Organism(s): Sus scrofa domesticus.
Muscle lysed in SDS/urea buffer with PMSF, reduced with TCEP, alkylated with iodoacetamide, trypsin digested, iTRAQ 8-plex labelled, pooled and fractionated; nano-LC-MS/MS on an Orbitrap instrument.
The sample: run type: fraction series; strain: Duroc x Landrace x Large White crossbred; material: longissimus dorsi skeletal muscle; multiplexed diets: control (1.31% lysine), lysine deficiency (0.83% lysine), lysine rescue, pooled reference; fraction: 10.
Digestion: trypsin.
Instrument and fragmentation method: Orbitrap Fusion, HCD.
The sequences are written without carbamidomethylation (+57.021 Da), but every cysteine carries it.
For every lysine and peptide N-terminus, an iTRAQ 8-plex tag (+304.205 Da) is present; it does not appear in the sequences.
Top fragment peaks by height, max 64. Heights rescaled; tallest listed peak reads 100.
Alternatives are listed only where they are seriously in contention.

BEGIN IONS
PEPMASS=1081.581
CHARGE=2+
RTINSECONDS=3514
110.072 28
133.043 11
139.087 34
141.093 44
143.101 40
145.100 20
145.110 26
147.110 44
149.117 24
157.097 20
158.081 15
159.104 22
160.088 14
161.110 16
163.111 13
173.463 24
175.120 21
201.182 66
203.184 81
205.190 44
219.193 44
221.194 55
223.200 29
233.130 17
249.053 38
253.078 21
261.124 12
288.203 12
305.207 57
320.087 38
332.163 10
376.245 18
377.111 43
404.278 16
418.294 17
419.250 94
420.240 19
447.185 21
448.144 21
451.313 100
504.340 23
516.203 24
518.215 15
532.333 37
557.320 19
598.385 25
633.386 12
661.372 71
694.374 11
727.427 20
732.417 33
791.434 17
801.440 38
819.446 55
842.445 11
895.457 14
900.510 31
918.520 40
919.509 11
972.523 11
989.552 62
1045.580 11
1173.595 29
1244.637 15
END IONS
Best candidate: NLEASVAPYADEFK
Confidence: 0.99
PTMs: only the fixed ones
Calculated monoisotopic mass: 2161.1517 Da
Matched intensity: 38%
Bonds covered: 11 of 13
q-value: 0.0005
Fragment assignments: [(451.313, "y1 +K"), (598.385, "y2 +F"), (727.427, "y3 +E"), (842.445, "y4 +D"), (1173.595, "y7 +PYA"), (1244.637, "y8 +A"), (419.250, "b1 +N"), (532.333, "b2 +L"), (661.372, "b3 +E"), (732.417, "b4 +A"), (819.446, "b5 +S"), (918.520, "b6 +V"), (989.552, "b7 +A"), (801.440, "b5-H2O"), (900.510, "b6-H2O"), (972.523, "b7-NH3"), (504.340, "a2"), (633.386, "a3"), (447.185, "internal-PYAD")]